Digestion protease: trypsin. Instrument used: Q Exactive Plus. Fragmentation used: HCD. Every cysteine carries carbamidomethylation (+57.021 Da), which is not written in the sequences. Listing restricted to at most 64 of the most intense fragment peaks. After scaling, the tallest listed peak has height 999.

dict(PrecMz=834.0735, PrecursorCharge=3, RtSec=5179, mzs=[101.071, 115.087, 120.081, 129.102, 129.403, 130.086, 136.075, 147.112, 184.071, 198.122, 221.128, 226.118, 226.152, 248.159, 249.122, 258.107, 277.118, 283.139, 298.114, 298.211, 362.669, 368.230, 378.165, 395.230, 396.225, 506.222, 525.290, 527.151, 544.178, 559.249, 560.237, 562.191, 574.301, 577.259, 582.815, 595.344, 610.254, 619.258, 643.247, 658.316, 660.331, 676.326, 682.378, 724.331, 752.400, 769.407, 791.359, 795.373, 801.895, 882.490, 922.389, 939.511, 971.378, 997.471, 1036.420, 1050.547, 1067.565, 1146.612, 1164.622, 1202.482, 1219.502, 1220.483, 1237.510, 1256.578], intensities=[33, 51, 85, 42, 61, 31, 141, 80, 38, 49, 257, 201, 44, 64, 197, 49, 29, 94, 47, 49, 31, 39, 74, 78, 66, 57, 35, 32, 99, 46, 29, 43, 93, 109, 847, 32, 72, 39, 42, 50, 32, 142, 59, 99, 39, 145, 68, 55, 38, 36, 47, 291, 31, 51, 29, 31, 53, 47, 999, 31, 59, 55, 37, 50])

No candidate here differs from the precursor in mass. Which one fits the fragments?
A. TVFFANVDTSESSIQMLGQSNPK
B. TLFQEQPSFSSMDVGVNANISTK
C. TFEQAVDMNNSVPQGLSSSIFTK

C: TFEQAVDMNNSVPQGLSSSIFTK.

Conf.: firm
Interpreted peaks: 147.112: y1 +K, 248.159: y2 +T, 395.230: y3 +F, 595.344: y5 +SI, 682.378: y6 +S, 769.407: y7 +S, 882.490: y8 +L, 939.511: y9 +G, 1067.565: y10 +Q, 1164.622: y11 +P, 582.815: y11++, 249.122: b2 +TF, 378.165: b3 +E, 506.222: b4 +Q, 577.259: b5 +A, 676.326: b6 +V, 791.359: b7 +D, 922.389: b8 +M, 1237.510: b11 +NNS, 129.102: y1-H2O, 130.086: y1-NH3, 1050.547: y10-NH3, 1146.612: y11-H2O, 574.301: y11-NH3++, 559.249: b5-H2O, 560.237: b5-NH3, 658.316: b6-H2O, 1219.502: b11-H2O, 1220.483: b11-NH3, 221.128: a2, 198.122: int(PQ-CO), 226.118: int(PQ), 258.107: int(EQ), 277.118: int(FE), 283.139: int(PQG), 396.225: int(PQGL), 101.071: immonium Q, 120.081: immonium F